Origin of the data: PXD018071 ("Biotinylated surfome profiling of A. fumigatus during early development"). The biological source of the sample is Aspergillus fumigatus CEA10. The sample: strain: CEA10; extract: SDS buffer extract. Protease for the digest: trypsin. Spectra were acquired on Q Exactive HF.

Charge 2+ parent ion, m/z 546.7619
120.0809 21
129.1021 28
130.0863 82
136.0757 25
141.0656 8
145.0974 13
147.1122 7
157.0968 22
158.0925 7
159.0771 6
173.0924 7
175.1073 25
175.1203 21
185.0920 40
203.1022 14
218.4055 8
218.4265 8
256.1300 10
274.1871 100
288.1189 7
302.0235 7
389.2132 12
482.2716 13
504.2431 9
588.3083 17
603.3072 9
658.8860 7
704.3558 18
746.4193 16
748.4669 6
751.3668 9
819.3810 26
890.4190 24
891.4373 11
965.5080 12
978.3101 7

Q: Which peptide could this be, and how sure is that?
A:
* TTADTVDDVR	confident

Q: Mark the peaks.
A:
m/z 145.0974: int. TA-CO
m/z 158.0925: y1-NH3
m/z 173.0924: int. TA
m/z 175.1073: a2
m/z 175.1203: y1
m/z 185.0920: b2-H2O
m/z 203.1022: b2
m/z 256.1300: b3-H2O
m/z 274.1871: y2
m/z 288.1189: int. TAD
m/z 389.2132: y3
m/z 504.2431: y4
m/z 603.3072: y5
m/z 704.3558: y6
m/z 819.3810: y7
m/z 890.4190: y8

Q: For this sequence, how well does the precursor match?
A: Theoretical m/z 546.7620; mass error -0.2 ppm.

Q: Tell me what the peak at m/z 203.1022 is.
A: For m/z 203.1022, the assignment is b2: the first 2 residues (TT), charge 1+.